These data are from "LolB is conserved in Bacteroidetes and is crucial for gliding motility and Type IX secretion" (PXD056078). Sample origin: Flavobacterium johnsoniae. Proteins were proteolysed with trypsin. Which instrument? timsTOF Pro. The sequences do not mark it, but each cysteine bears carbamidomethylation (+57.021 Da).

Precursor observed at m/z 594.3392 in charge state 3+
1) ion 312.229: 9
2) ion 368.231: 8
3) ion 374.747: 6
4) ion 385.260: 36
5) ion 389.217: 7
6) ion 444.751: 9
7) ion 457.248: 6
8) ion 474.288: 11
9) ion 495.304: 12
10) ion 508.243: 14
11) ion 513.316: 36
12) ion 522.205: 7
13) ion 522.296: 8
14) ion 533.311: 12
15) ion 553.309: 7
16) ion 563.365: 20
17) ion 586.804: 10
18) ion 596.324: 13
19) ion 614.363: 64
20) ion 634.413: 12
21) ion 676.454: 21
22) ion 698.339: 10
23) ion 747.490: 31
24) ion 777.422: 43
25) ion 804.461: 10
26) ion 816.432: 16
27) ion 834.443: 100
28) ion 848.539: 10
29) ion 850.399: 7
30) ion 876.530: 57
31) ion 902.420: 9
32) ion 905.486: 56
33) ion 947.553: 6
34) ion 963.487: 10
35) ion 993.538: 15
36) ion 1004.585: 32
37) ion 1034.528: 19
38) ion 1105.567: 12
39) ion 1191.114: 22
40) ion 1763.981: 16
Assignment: KHALLLAEAGYTQPIR, almost certain
Elemental formula: C81H133N23O22
Calculated monoisotopic mass: 1779.9996 Da
Mass error: -2.1 ppm
Backbone bonds with an ion: 9 of 15
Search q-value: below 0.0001
Source protein: 3-hydroxyacyl-CoA dehydrogenase (BKM63_23045, A0A1J7BM10)
Residues: 689-704
Peak annotations: {"y3-NH3": 368.231, "y3": 385.260, "y6++": 389.217, "b9++": 474.288, "y4-H2O": 495.304, "y4": 513.316, "b5": 563.365, "y5": 614.363, "b6": 676.454, "b7": 747.490, "y6": 777.422, "y7-H2O": 816.432, "y7": 834.443, "a8": 848.539, "b8": 876.530, "y8": 905.486, "b10": 1004.585, "y9": 1034.528, "y10": 1105.567}